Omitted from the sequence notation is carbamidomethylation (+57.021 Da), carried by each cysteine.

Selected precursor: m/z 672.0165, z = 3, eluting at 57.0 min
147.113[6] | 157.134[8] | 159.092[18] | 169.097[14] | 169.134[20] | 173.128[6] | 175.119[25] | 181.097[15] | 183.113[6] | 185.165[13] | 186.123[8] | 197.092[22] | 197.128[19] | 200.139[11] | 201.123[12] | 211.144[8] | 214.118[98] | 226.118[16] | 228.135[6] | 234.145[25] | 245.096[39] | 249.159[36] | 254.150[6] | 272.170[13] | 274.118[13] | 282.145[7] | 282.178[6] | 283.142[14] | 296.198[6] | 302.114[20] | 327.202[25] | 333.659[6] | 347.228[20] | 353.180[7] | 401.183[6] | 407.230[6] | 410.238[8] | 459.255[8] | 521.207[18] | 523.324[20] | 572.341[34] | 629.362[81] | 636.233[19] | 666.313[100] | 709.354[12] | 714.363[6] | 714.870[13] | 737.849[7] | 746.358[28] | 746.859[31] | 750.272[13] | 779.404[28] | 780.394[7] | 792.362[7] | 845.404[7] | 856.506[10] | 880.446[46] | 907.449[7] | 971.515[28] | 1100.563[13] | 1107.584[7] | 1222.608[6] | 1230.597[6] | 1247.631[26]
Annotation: 147.113 [y(1)], 234.145 [y(2)], 347.228 [y(3)], 572.341 [y(5)], 629.362 [y(6)], 971.515 [y(9)], 1100.563 [y(10)], 1247.631 [y(11)], 746.358 [y(13)++], 214.118 [b(2)], 327.202 [b(3)], 523.324 [b(5)], 1230.597 [y(11)-NH3], 714.363 [y(13)-CH4SO++], 737.849 [y(13)-NH3++], 197.092 [b(2)-NH3], 407.230 [b(4)-NH3], 186.123 [a(2)], 283.142 [int(GPQ)], 521.207 [int(PM(ox)FE)], 636.233 [int(PM(ox)FED)], 750.272 [int(PM(ox)FEDN)], 746.859 [y(13)++ isotope]
Call: VNLPVPM(ox)FEDNLGPQLSK (0.99)
Mods: oxidation on M7; Calculated monoisotopic mass: 2013.0241 Da; Mass error: +1.8 ppm; Explained intensity: 47%; Bond coverage: 11 of 17; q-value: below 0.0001; Species: Homo sapiens; Observed mass: 2013.028 Da; Order not fixed by the main ion series: V1-N2, P4-V5, P6-M7, D10-L12, P14-Q15

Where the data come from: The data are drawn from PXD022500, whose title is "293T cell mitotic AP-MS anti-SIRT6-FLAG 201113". The sample was taken from Homo sapiens. Sample details: strain: HEK293T; material: cells; treatment: paclitaxel (mitotic arrest); time: mitosis; medium: DMEM with 10% fetal bovine serum; extract: anti-FLAG immunoprecipitation, in-gel digest. Proteolysis was carried out with trypsin. The instrument in this experiment was Q Exactive HF; ions were fragmented by HCD.